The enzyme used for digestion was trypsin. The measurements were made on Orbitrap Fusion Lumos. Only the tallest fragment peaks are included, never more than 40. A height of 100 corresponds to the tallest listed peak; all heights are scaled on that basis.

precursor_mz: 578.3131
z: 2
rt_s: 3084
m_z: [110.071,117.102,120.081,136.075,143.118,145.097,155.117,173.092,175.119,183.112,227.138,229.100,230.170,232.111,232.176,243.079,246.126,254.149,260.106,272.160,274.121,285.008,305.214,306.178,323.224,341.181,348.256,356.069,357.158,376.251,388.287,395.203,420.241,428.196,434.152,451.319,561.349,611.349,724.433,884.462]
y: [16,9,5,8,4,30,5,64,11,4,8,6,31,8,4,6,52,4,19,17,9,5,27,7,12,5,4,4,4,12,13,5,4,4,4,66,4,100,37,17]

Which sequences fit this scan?
TAVC[Carbamidomethyl]LC[Carbamidomethyl]K[TMTpro], probability 0.98

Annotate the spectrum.
611.35 = y(2) | 451.32 = y(1) | 173.09 = b(2) | 246.13 = internal C[Carbamidomethyl]L-CO | 724.43 = y(3) | 145.10 = a(2) | 305.21 = cleaved tag | 260.11 = internal VC[Carbamidomethyl] | 884.46 = y(4) | 272.16 = b(3) | 274.12 = internal C[Carbamidomethyl]L | 232.11 = internal VC[Carbamidomethyl]-CO | 434.15 = internal C[Carbamidomethyl]LC[Carbamidomethyl] | 254.15 = b(3)-H2O

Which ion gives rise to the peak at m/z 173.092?
Ion b(2) is the peak at m/z 173.092: the first 2 residues (TA), charge 1+.

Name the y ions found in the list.
y1, y2, y3 and y4.

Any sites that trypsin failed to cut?
There are none.